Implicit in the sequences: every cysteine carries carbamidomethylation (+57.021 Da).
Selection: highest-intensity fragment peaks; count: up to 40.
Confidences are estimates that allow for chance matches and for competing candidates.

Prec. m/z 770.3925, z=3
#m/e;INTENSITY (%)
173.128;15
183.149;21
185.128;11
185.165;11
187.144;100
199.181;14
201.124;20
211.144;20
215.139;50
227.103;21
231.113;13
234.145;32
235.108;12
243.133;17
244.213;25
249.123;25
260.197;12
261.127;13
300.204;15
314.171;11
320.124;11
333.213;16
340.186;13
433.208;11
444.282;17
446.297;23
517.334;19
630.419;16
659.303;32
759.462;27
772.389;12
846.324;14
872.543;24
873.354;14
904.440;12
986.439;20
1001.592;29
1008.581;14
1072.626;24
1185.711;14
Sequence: EFANDDATIM[+15.9949]LAELELALVSK
Chance of being right: 0.99
Theoretical neutral mass: 2308.1508 Da; Bond coverage: 10 of 20; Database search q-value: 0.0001; Species: Entamoeba histolytica; Measured neutral mass: 2308.156 Da; Order not fixed by the main ion series: E1-M10, S20-K21
Interpreted peaks: 215.139 [y4-NH3 2+], 234.145 [y2], 249.123 [a2], 314.171 [int LAE], 333.213 [y3], 446.297 [y4], 517.334 [y5], 630.419 [y6], 759.462 [y7], 846.324 [b8-H2O], 872.543 [y8], 1001.592 [y9], 1072.626 [y10], 1185.711 [y11]

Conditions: Origin (species): Entamoeba histolytica HM-1:IMSS. Conditions of this sample: strain: HM-1:IMSS; material: trophozoites; genotype: empty vector (pEhEx-HA mock); treatment: DSP crosslinking; medium: BIS medium; extract: anti-HA co-immunoprecipitation eluate. Cleavage enzyme: trypsin. Instrument used: Orbitrap Fusion Lumos.